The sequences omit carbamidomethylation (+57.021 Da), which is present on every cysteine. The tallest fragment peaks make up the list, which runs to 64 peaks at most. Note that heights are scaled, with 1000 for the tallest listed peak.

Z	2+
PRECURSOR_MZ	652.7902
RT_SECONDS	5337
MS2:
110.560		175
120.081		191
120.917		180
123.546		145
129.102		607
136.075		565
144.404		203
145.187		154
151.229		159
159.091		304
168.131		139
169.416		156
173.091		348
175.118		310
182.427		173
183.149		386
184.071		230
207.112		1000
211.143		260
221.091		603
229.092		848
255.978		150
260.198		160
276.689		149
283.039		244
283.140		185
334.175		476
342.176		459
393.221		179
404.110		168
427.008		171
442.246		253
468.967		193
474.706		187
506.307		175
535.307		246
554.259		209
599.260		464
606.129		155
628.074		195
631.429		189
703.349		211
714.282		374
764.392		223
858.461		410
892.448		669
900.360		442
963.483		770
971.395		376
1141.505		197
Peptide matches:
#1 YGLAWDTYCR [confident, 99%]
Elemental formula: C59H81N15O17S
Precursor error: +0.2 ppm
Source protein: Delta(14)-sterol reductase TM7SF2 (TM7SF2, A0A671TLM8)
Residues: 408-417
Protein's organism: Sparus aurata
Residues whose order the peaks leave open: T7-C9
Matched peaks: 136.075 (imm(Y)) | 159.091 (imm(W)) | 175.118 (y1) | 221.091 (b2) | 334.175 (b3) | 599.260 (y4) | 714.282 (y5) | 900.360 (y6) | 971.395 (y7) | 1141.505 (y9)
Likely interfering peptide: NNLAGAEELFAR/2 at m/z 652.83, with 229.092 (b2) | 342.176 (b3) | 393.221 (y3) | 506.307 (y4) | 764.392 (y6) | 892.448 (y8) | 963.483 (y9)

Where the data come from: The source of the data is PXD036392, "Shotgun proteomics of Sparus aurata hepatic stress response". Organism of origin: Sparus aurata. The proteins were cleaved with trypsin. The mass spectrometer used for acquisition was Q Exactive.